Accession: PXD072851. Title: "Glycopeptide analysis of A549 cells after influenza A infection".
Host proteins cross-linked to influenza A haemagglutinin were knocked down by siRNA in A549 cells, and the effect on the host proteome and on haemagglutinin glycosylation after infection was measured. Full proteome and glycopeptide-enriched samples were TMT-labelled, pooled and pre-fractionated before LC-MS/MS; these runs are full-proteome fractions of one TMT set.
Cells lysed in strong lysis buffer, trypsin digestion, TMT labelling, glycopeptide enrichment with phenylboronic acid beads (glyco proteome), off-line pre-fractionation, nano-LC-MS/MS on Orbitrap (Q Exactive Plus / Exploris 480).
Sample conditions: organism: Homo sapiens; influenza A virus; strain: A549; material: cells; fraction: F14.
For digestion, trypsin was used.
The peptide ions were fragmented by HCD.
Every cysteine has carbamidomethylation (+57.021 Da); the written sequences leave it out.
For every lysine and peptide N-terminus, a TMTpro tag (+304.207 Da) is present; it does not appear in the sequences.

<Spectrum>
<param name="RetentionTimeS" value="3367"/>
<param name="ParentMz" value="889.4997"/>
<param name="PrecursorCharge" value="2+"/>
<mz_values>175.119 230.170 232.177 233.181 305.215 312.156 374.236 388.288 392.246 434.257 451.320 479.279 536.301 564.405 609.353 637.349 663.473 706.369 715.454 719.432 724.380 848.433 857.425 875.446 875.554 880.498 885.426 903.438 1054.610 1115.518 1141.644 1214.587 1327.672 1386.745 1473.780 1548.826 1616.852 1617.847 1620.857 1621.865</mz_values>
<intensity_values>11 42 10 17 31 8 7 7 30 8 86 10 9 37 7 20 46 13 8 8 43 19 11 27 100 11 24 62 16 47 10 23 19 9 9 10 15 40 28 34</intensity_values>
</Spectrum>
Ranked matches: no peptide assigned